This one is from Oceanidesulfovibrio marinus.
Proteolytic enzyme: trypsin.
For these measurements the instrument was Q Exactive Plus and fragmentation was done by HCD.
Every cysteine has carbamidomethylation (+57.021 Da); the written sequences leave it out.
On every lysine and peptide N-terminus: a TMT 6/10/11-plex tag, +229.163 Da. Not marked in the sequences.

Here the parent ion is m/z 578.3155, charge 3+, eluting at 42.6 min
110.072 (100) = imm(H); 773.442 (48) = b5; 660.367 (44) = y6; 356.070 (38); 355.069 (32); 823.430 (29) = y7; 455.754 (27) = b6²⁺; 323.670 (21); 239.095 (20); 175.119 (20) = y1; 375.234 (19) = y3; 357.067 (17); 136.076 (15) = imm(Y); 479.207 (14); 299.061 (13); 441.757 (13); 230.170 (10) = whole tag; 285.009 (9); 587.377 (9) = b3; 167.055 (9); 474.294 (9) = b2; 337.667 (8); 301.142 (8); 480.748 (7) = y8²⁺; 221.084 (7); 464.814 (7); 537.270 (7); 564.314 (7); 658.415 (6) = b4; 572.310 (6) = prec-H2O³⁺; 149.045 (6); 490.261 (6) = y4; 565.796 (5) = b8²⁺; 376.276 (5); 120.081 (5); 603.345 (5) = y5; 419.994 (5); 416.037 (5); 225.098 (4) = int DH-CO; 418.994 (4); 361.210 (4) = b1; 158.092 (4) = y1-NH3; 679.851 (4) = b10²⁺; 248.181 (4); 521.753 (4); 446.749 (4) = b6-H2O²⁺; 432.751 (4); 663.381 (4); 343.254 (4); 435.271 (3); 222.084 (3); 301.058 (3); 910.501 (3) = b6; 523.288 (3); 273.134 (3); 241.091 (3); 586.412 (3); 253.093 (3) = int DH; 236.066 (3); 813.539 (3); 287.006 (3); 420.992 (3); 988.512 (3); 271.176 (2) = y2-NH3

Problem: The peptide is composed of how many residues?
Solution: 13 residues.

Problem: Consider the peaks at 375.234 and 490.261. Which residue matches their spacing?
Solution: The match is aspartate (D): gap 115.027, residue mass 115.027.

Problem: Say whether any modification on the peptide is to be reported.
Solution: None.

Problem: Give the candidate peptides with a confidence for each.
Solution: MLLADHYGLDSLR (high, 99%)

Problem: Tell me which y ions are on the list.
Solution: y1, y3, y4, y5, y6, y7 and y8.